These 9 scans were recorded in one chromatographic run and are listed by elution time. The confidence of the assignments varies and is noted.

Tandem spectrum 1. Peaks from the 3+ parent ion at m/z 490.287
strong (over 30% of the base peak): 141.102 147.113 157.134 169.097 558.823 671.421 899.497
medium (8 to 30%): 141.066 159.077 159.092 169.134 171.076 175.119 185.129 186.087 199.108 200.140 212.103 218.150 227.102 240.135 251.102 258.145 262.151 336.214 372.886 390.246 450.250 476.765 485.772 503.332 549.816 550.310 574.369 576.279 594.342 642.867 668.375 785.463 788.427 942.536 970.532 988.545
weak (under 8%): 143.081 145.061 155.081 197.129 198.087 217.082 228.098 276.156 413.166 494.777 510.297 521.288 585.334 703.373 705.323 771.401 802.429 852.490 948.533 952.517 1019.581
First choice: ALPAPVERTTSKAK
Estimated confidence: strong, 90%
Theoretical neutral mass: 1467.8409 Da | Explained intensity: 32% | Species: Equus caballus
Peak labels: 147.113 y1+, 157.134 a2+, 185.129 b2+, 200.140 y2-H2O+, 218.150 y2+, 510.297 y9++, 549.816 y10-H2O++, 550.310 y10-NH3++, 558.823 y10++, 585.334 y11-H2O++, 594.342 y11++, 642.867 y12++, 1019.581 y9+

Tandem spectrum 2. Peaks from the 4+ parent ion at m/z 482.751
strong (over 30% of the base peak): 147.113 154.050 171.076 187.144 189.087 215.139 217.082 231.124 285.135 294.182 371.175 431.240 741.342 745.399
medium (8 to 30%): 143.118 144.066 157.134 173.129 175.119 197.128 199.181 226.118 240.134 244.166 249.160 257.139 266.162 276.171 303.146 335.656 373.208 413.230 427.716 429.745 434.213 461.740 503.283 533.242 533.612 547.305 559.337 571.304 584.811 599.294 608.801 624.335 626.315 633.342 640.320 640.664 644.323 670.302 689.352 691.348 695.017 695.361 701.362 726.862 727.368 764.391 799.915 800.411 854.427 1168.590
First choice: SEIAHRFNDLGEKHFK
Estimated confidence: very strong, 99%
Theoretical neutral mass: 1926.9700 Da | Explained intensity: 31% | Species: Equus caballus
Peak labels: 147.113 y1+, 189.087 a2+, 217.082 b2+, 276.171 y2-H2O+, 294.182 y2+, 373.208 y6++, 413.230 y3-H2O+, 429.745 y7++, 431.240 y3+, 533.612 y13+++, 559.337 y4+, 571.304 y14+++, 745.399 y6+, 764.391 y12++, 799.915 y13++, 800.411 y13++ isotope

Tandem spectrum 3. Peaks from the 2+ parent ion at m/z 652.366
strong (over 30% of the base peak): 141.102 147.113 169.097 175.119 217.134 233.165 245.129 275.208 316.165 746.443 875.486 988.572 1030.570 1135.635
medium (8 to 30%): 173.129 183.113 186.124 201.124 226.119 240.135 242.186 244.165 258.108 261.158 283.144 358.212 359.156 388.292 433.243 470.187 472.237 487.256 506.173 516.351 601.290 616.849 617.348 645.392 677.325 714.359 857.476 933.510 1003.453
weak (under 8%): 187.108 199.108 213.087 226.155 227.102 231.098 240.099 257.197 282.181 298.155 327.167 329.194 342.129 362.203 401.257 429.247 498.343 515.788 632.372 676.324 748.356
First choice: APFLETEQLKK
Estimated confidence: very strong, 99%
Theoretical neutral mass: 1302.7184 Da | Explained intensity: 69% | Species: Equus caballus
Peak labels: 141.102 a2+, 147.113 y1+, 169.097 b2+, 213.087 ET-H2O internal, 217.134 PF-CO internal, 231.098 ET internal, 240.099 EQ-H2O internal, 242.186 LK internal, 245.129 PF internal, 257.197 y2-H2O+, 258.108 EQ internal, 275.208 y2+, 298.155 b3-H2O+, 316.165 b3+, 358.212 PFL internal, 359.156 TEQ internal, 388.292 y3+, 401.257 a4+, 429.247 b4+, 472.237 TEQL internal, 487.256 PFLE internal, 498.343 y4-H2O+, 516.351 y4+, 616.849 y10++, 617.348 y10++ isotope, 645.392 y5+, 746.443 y6+, 857.476 y7-H2O+, 875.486 y7+, 988.572 y8+, 1135.635 y9+
Another precursor seems to contribute: ISVYYNEATGGK, charge 2, m/z 651.32; its peaks: 201.124 b2+, 261.158 y3+, 362.203 y4+, 433.243 y5+, 676.324 y7+

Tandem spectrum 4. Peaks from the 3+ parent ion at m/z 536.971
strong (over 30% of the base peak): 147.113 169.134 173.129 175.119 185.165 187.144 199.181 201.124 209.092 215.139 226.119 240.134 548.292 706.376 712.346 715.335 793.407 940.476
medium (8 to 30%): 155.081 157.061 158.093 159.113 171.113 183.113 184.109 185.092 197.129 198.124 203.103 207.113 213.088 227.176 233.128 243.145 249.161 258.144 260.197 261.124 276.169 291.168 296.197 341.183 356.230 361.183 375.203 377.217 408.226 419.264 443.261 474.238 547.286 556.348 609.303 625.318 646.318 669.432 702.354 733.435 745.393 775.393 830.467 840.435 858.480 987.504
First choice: NKIISIFSGTEKGSK
Estimated confidence: very strong, 99%
Theoretical neutral mass: 1607.8883 Da | Explained intensity: 24% | Species: Equus caballus
Peak labels: 147.113 y1+, 226.119 b2-NH3+, 243.145 b2+, 291.168 y3+, 356.230 b3+, 419.264 y4+, 443.261 b8-H2O++, 556.348 b5+, 669.432 b6+, 706.376 y7+, 775.393 y8-H2O+, 793.407 y8+, 940.476 y9+

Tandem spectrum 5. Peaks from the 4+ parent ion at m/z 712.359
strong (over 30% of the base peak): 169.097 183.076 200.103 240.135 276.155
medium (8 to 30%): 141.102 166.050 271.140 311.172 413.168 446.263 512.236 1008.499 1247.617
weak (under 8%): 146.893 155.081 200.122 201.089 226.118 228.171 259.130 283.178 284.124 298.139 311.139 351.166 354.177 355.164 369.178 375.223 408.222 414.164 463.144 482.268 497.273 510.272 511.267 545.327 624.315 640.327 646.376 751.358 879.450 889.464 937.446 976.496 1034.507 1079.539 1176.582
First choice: AQAPAAPADEVKPAEAPAANSDQTVAVKE
Estimated confidence: strong, 90%
Theoretical neutral mass: 2845.4094 Da | Explained intensity: 80% | Species: Equus caballus
Peak labels: 141.102 AP-CO internal, 169.097 AP internal, 183.076 b2-NH3+, 200.103 b2+, 201.089 AE internal, 228.171 VK internal, 240.135 APA internal, 259.130 y2-NH3+, 271.140 b3+, 276.155 y2+, 284.124 PAD internal, 298.139 PAE internal, 311.172 APAA internal, 351.166 b4-NH3+, 354.177 PAAN internal, 355.164 APAD internal, 369.178 PAEA internal, 375.223 y3+, 408.222 PAAPA internal, 413.168 PADE internal, 446.263 y4+, 510.272 b6+, 512.236 PADEV internal, 545.327 y5+, 640.327 PADEVK internal, 646.376 y6+, 889.464 y8+, 976.496 y9+

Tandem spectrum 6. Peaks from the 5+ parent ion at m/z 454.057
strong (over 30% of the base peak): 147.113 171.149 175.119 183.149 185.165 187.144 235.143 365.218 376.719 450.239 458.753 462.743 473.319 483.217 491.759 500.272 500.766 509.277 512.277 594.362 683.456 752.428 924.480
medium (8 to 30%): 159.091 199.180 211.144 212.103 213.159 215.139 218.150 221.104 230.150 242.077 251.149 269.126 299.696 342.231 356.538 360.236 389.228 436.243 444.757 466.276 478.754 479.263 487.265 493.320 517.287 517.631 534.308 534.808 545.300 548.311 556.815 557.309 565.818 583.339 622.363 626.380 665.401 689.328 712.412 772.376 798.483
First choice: KVLEHTAHTLLVGDSATKFAK
Estimated confidence: very strong, 99%
Theoretical neutral mass: 2265.2481 Da | Explained intensity: 53% | Species: Equus caballus
Peak labels: 147.113 y1+, 185.165 VL-CO internal, 187.144 TL-CO internal, 211.144 b2-NH3+, 213.159 VL internal, 215.139 TL internal, 218.150 y2+, 230.150 TK internal, 365.218 y3+, 376.719 y7++, 450.239 b8-NH3++, 458.753 b8++, 462.743 y9++, 479.263 VLEH internal, 500.272 b9-H2O++, 500.766 b9-NH3++, 509.277 b9++, 512.277 y10++, 556.815 b10-H2O++, 557.309 b10-NH3++, 565.818 b10++, 594.362 y5+, 622.363 b11++, 665.401 y6+, 752.428 y7+, 924.480 y9+

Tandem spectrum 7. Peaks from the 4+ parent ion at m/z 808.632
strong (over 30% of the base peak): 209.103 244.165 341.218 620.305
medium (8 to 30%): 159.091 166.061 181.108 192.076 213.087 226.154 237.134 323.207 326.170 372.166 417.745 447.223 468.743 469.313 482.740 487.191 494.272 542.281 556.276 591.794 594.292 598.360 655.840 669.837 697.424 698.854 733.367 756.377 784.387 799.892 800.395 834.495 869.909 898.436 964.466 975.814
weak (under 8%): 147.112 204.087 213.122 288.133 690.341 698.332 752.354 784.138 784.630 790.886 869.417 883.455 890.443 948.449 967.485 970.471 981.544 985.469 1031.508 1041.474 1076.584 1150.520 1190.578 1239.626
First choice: DQEAKPSPEPAAVSRGSGGEPGTHGGGAEAGASGR
Estimated confidence: weak, 60%
Peak labels: 447.223 y5+, 1041.474 y24++, 1150.520 b11+

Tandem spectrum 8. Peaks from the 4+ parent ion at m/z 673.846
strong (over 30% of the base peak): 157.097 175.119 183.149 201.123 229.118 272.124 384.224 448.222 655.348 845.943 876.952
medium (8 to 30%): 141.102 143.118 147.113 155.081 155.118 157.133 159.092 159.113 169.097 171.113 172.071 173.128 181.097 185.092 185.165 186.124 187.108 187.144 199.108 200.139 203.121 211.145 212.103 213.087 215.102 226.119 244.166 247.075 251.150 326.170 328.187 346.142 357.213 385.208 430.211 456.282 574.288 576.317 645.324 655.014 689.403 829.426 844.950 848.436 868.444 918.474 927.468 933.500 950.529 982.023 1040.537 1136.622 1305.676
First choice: GVDIVMDPLGGSDTAKGYNLLKPM[Oxidation]GK
Estimated confidence: strong, 90%
Theoretical neutral mass: 2691.3612 Da | Explained intensity: 45% | Species: Equus caballus
Peak labels: 147.113 y1+, 157.097 b2+, 186.124 y2-H2O+, 187.108 y2-NH3+, 272.124 b3+, 326.170 DPL internal, 328.187 VDI internal, 346.142 VMD internal, 357.213 a4+, 384.224 y4-CH4SO+, 385.208 b4+, 430.211 y4-H2O+, 448.222 y4+, 576.317 y5+, 655.014 y19+++, 655.348 y19+++ isotope, 689.403 y6+, 844.950 y17-CH4SO++, 848.436 y16++, 868.444 y17-NH3++, 876.952 y17++, 933.500 y18++, 982.023 y19++, 1136.622 y10+

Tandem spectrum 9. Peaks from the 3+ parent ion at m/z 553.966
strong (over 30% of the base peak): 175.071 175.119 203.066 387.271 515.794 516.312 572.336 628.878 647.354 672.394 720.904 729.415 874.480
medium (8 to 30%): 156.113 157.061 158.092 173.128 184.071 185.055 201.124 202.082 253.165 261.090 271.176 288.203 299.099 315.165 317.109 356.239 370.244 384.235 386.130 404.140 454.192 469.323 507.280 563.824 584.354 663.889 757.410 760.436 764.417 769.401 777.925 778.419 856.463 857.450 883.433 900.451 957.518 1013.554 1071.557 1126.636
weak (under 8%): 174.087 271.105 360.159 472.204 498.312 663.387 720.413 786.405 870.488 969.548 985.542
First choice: DSNSLIRNIMEVLR
Estimated confidence: very strong, 99%
Theoretical neutral mass: 1658.8774 Da | Explained intensity: 84% | Species: Equus caballus
Peak labels: 158.092 y1-NH3+, 173.128 SL-CO internal, 174.087 SN-CO internal, 175.071 a2+, 175.119 y1+, 184.071 SN-H2O internal, 185.055 b2-H2O+, 201.124 SL internal, 202.082 SN internal, 203.066 b2+, 261.090 ME internal, 271.176 y2-NH3+, 288.203 y2+, 299.099 b3-H2O+, 315.165 NSL internal, 317.109 b3+, 360.159 MEV internal, 370.244 y3-NH3+, 384.235 IRN internal, 386.130 b4-H2O+, 387.271 y3+, 404.140 b4+, 515.794 y8++, 516.312 y4+, 563.824 y9-NH3++, 572.336 y9++, 628.878 y10++, 647.354 y5+, 663.387 y11-H2O++, 663.889 y11-H2O++ isotope, 672.394 y11++, 720.413 y12-H2O++, 720.904 y12-NH3++, 729.415 y12++, 760.436 y6+, 764.417 y13-NH3++, 786.405 b7+, 856.463 y7-H2O+, 857.450 y7-NH3+, 874.480 y7+, 883.433 b8-NH3+, 900.451 b8+, 1126.636 y9-NH3+

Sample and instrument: Sample: Equus caballus. Plasma lysed in Na2CO3 with inhibitors, sonicated, urea/thiourea denatured, reduced (DTT), alkylated (iodoacetamide), Lys-C/trypsin digested, lipids precipitated with formic acid, desalted; processed in batches of 12; LC-MS/MS on Orbitrap (Exactive Plus / Exploris 480). Digested with trypsin. Fragmentation: HCD.